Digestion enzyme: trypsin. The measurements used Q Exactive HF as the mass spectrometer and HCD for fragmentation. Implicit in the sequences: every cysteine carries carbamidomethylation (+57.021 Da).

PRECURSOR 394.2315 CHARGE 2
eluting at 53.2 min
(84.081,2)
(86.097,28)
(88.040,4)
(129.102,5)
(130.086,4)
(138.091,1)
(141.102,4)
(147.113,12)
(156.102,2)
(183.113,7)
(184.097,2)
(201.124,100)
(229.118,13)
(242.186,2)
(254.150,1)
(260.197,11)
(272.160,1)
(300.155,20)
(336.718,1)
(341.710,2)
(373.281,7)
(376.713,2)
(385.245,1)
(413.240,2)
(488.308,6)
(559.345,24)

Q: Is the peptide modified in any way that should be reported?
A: No, none to report.

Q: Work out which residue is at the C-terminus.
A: Residue: lysine (K).

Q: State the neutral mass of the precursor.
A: 786.448 Da. Working: subtract the proton mass 1.00728 from the m/z, then multiply by 2.

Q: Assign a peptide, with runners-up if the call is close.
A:
* DLADLLK | almost certain

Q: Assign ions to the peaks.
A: Imm-K-NH3 (84.081), Imm-L/I (86.097), a1 (88.040), y1-H2O (129.102), y1-NH3 (130.086), y1 (147.113), a2 (201.124), b2 (229.118), y2-H2O (242.186), y2 (260.197), a3 (272.160), b3 (300.155), y6 2+ (336.718), y3 (373.281), internal LADL (413.240), y4 (488.308), y5 (559.345)

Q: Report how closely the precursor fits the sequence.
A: Theoretical m/z 394.2316; mass error -0.3 ppm.

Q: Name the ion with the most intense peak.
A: m/z 201.124 is labelled a2, which refers to the first 2 residues (DL), charge 1+, minus CO.

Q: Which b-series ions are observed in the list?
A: b2 and b3.

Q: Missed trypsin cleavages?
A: Missed cleavages: none.